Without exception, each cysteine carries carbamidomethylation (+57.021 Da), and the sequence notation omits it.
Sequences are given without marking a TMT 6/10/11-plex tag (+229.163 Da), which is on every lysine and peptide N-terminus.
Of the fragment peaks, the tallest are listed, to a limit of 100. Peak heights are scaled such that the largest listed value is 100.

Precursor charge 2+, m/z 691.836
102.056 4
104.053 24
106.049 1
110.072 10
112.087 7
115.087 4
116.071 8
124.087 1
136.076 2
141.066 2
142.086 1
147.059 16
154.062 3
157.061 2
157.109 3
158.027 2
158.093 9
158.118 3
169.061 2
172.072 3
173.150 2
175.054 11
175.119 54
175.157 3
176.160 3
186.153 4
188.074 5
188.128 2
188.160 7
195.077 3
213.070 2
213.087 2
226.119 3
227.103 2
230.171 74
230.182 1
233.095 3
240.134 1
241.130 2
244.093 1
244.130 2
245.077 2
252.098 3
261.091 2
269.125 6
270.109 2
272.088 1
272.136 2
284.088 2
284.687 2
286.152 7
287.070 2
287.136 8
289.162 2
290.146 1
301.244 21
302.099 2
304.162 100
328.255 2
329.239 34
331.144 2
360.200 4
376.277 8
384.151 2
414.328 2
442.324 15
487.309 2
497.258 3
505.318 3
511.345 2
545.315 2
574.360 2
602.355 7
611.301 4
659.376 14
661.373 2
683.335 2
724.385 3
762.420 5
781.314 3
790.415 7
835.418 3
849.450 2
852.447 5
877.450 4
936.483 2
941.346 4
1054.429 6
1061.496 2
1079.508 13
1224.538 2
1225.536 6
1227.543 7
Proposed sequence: VLCGMSSDER
P(correct): 99%
Formula: C52[13C]4H96N15[15N]O20S2
Monoisotopic mass: 1381.6533 Da
Intensity explained: 67%
Cleavages seen: 8 of 9
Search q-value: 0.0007
Organism: Mus musculus
Measured neutral mass: 1381.657 Da
Identified fragments: immonium E = 102.056, immonium M = 104.053, immonium R-NH3 = 112.087, y1-H2O = 157.109, y1-NH3 = 158.093, y1 = 175.119, whole tag = 230.171, int(DE) = 245.077, y2-H2O = 286.152, y2-NH3 = 287.136, a1 = 301.244, y2 = 304.162, b1 = 329.239, int(LCG) = 331.144, a2 = 414.328, b2 = 442.324, a3 = 574.360, b3 = 602.355, b4 = 659.376, a5 = 762.420, y7 = 781.314, b5 = 790.415, a6 = 849.450, b6 = 877.450, y8 = 941.346, y9 = 1054.429, b8-H2O = 1061.496, b8 = 1079.508

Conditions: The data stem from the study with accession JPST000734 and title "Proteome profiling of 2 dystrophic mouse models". Sample origin: Mus musculus. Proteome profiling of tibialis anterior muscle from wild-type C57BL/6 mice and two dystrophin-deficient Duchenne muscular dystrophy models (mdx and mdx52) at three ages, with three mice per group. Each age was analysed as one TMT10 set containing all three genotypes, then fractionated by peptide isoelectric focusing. Recorded for this sample: strain: C57BL/6 background; material: tibialis anterior muscle; health: mixed: healthy and Duchenne muscular dystrophy models; multiplexed genotypes: wild type, mdx, mdx52 (3 mice each); fraction: IEF fraction 41. Proteolysis: trypsin. Data were collected with HCD fragmentation on Q Exactive.